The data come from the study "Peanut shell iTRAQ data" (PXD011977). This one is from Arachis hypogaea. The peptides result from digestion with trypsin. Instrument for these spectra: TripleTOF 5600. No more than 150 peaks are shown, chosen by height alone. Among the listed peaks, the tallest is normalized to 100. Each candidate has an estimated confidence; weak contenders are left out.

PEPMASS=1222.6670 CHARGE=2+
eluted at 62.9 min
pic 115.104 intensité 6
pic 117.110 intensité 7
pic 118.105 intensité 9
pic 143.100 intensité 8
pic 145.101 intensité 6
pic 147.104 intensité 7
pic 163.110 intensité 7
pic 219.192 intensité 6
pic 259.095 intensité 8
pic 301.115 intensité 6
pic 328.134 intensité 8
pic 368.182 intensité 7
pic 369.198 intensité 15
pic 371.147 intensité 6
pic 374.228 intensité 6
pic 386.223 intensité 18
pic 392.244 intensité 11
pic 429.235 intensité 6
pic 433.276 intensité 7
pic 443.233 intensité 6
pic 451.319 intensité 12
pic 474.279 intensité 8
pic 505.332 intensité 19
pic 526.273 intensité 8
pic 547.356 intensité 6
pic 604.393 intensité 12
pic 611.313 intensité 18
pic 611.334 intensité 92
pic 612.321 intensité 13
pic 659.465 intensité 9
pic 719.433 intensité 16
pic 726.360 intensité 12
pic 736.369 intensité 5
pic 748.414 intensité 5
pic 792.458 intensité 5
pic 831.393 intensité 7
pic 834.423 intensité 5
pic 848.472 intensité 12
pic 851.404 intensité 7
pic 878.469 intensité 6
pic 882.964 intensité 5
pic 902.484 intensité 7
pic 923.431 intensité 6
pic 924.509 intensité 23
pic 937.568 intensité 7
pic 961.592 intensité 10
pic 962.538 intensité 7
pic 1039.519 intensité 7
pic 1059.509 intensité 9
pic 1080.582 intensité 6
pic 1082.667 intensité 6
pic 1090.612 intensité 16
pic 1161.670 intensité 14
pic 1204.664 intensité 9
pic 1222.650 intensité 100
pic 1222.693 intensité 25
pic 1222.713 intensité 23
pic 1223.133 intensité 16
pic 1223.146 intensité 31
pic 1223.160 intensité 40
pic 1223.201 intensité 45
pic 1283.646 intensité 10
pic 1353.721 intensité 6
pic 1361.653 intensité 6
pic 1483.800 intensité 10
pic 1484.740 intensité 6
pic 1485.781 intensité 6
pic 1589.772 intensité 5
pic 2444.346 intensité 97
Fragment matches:
386.223  y4
611.334  y6 +PQ
726.360  y7 +D
924.509  y9 +VV
1039.519  y10 +D
1283.646  y12 +ML
392.244  b1 +[iTRAQ8plex]-S
505.332  b2 +I
604.393  b3 +V
719.433  b4 +D
848.472  b5 +E
1090.612  b7 +LE
1222.650  p^2
115.104  tag reporter
117.110  tag reporter
118.105  tag reporter
Top candidate: [iTRAQ8plex]-SIVDELEAMLDVVDPQPGGR (confidence 99%)
Modifications: an iTRAQ 8-plex tag on the N-terminus
Theoretical neutral mass: 2443.2571 Da
Precursor mass error: +25.5 ppm